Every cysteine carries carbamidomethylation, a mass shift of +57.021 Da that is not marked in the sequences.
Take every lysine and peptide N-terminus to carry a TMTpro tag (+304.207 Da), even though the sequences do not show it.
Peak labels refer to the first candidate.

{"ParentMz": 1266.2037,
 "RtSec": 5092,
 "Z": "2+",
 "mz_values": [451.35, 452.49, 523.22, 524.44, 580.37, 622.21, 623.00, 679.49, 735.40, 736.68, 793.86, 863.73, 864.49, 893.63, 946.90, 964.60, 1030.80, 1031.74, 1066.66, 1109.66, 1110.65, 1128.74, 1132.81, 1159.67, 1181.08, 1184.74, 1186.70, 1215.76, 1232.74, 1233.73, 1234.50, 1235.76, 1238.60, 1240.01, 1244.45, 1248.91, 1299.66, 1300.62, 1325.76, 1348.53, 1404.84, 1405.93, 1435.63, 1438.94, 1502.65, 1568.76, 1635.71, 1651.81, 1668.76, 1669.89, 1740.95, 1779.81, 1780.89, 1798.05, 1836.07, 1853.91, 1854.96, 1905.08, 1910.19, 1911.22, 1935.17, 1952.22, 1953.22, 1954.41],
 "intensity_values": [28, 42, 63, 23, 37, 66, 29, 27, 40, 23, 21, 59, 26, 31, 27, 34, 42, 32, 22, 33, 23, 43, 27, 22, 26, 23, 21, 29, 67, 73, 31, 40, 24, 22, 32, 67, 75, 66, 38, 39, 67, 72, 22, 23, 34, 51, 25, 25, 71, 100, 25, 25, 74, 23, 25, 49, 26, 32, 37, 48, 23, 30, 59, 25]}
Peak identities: 451.35 = y1 +K, 580.37 = y2 +E, 679.49 = y3 +V, 893.63 = y5 +TL, 1030.80 = y6 +H, 1232.74 = y8 +TT, 1404.84 = y10 +GD, 1668.76 = y12 +TY, 1910.19 = y14 +LQ, 452.49 = b1 +F, 523.22 = b2 +A, 622.21 = b3 +V, 735.40 = b4 +L, 863.73 = b5 +Q, 964.60 = b6 +T, 1184.74 = b8 +YG, 1299.66 = b9 +D, 1952.22 = b15, 1215.76 = y8-NH3, 1651.81 = y12-NH3, 1779.81 = y13-NH3, 1109.66 = b7-H2O, 1836.07 = b14-NH3, 1935.17 = b15-NH3, 1031.74 = y6 iso1, 1300.62 = b9 iso1, 1405.93 = y10 iso1, 1911.22 = y14 iso1
Leading candidate: FAVLQTYGDTTHTLVEK
Estimated confidence: 99%
Precursor error: +0.0 ppm; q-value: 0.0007; Protein: 4-hydroxyphenylpyruvate dioxygenase (Hpd, P49429); Species: Mus musculus; Residues the ladder does not order: T13-L14

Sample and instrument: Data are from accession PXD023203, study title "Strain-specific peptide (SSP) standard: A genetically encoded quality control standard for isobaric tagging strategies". Sample species: Mus musculus. Experimental condition: material: liver; mixed channels: liver from 8 mouse strains (129S1/SvImJ, A/J, C57BL/6J, CAST/EiJ, NOD/ShiLtJ, NZO/HlLtJ, PWK/PhJ, WSB/EiJ). Proteins were digested with trypsin. The spectra come from Orbitrap Eclipse, and fragmentation was by CID. Fragment tolerance: 0.5 m/z.